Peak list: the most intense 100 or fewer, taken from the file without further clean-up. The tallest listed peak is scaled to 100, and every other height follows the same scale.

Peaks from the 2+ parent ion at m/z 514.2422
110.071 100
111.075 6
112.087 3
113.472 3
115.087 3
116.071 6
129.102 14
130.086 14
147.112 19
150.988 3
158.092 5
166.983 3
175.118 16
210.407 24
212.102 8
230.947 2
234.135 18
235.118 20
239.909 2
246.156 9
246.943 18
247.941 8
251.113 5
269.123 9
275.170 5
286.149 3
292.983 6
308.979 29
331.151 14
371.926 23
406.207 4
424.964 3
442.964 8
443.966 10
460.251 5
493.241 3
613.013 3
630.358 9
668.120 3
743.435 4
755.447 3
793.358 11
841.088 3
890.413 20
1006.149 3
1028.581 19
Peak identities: {"147.11": "y1 +K", "275.17": "y3 +GA", "406.21": "y4 +M", "493.24": "y5 +S", "793.36": "y7 +NW", "890.41": "y8 +P", "235.12": "b2 +HP", "129.10": "y1-H2O", "130.09": "y1-NH3", "331.15": "b3-H2O", "212.10": "internal PN", "110.07": "imm(H)", "111.08": "imm(H) iso1"}
Sequences that fit:
1) HPNWSMGAK: 99%
PTMs: none | Monoisotopic mass: 1026.4705 Da | Intensity explained: 47% | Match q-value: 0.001 | Protein: 1-deoxy-D-xylulose 5-phosphate reductoisomerase (dxr, O31753) | Protein positions: 197-205 | Organism: Bacillus subtilis | Neutral mass: 1026.470 Da | Order not fixed by the main ion series: N3-W4, G7-A8

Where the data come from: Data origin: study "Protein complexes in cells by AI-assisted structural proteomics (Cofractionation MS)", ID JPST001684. Organism: Bacillus subtilis subsp. subtilis str. 168. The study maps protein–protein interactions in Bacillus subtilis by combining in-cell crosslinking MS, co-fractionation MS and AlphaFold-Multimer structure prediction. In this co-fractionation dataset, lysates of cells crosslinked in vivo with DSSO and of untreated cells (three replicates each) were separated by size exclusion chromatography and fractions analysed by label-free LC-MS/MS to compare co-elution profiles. The sample: strain: 168. The protease used was trypsin. For these measurements the instrument was Q Exactive.